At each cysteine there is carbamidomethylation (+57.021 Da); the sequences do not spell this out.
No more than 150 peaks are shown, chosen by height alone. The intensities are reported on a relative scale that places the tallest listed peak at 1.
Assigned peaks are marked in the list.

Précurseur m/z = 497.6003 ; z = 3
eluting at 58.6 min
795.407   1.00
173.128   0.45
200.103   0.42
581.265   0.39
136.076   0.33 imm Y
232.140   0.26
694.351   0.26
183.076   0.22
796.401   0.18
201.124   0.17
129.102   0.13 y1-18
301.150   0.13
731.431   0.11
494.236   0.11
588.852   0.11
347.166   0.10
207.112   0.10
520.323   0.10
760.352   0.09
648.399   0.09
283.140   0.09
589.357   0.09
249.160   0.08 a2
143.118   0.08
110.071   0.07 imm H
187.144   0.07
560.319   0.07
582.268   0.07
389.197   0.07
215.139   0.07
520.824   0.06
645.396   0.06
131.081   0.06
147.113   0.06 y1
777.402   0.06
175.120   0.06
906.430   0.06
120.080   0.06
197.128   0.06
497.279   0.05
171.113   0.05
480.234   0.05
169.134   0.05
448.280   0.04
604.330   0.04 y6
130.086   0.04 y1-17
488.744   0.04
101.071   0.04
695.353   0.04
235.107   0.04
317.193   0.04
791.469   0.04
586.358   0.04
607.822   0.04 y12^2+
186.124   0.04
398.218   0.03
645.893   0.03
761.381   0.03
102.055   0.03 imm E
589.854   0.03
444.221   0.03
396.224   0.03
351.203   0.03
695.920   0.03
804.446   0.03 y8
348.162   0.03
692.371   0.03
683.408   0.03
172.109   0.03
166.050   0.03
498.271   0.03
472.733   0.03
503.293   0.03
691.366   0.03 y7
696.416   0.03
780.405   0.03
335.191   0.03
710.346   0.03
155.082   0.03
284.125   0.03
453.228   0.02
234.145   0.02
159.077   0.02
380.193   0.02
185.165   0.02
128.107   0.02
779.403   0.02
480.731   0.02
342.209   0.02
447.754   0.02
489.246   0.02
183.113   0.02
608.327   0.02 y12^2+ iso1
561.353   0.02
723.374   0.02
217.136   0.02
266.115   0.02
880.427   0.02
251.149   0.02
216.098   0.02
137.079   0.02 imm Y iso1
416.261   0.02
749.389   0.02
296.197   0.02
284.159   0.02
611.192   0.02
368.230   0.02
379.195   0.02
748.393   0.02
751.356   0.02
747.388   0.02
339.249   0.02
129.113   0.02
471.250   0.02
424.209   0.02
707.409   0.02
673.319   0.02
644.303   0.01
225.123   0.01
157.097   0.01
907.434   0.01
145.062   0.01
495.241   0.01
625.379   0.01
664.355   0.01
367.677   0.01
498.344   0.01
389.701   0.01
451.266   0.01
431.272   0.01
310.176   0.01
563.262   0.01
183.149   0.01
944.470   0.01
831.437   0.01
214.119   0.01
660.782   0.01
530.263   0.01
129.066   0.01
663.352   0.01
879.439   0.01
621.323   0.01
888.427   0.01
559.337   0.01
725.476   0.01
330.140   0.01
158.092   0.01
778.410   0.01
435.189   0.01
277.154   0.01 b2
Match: YLTATHLSAGESLK - tentative, 45% or YITATHLSAGESLK - tentative, 45%
The sequence fits with Ile and with Leu.
Precursor neutral mass: 1489.779 Da

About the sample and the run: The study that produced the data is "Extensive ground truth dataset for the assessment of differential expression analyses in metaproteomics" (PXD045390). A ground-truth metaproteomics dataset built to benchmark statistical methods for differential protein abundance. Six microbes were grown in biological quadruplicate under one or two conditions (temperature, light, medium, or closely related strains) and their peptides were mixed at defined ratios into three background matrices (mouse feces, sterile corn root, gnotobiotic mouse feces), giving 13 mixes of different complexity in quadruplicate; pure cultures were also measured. Proteins were cut into peptides with trypsin. Mass spectrometer: Orbitrap Exploris 480. Fragmentation method: HCD.